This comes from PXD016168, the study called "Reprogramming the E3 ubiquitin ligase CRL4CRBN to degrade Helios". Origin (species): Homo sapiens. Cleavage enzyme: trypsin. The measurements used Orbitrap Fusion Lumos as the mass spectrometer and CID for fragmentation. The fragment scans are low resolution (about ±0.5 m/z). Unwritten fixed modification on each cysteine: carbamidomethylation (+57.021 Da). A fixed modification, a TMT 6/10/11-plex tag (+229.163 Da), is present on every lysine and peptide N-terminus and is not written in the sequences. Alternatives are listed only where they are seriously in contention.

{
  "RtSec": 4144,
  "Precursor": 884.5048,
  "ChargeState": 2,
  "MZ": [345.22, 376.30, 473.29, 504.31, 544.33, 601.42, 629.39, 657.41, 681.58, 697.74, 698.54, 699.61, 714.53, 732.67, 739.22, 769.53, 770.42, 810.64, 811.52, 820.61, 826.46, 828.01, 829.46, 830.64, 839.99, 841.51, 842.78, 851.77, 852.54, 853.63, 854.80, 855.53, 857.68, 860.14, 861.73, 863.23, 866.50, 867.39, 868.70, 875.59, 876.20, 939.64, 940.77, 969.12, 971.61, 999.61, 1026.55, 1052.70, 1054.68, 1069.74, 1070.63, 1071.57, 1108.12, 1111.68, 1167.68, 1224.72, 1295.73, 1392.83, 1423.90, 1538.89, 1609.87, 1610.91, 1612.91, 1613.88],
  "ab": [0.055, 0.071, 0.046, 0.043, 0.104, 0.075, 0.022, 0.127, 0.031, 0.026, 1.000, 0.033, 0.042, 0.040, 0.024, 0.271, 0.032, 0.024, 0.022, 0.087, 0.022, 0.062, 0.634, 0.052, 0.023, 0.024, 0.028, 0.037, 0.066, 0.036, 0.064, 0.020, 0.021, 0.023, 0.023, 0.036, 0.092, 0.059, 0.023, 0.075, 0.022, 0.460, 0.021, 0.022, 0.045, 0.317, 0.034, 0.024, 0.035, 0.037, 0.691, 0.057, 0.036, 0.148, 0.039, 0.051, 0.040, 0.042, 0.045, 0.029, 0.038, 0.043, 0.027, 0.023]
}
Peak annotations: 376.30 (y1), 504.31 (y2), 601.42 (y3), 698.54 (y4), 769.53 (y5), 939.64 (y7), 1054.68 (y8), 1111.68 (y9), 1224.72 (y10), 1295.73 (y11), 1423.90 (y12), 345.22 (b1), 473.29 (b2), 544.33 (b3), 657.41 (b4), 714.53 (b5), 829.46 (b6), 999.61 (b8), 1070.63 (b9), 1167.68 (b10), 1392.83 (b12), 1052.70 (b9-H2O), 629.39 (a4), 971.61 (a8), 875.59 (precursor-H2O²⁺), 699.61 (y4 iso1), 770.42 (y5 iso1), 830.64 (b6 iso1), 940.77 (y7 iso1), 1071.57 (b9 iso1)
Top hit: DQALGDGIAPPQK (almost certain)
PTMs: only the fixed ones | Molecular formula: C72[13C]8H132N18[15N]2O24 | Precursor mass error: +1.0 ppm | Bonds covered: 11 of 12 | Taxon: Homo sapiens | Observed mass: 1766.995 Da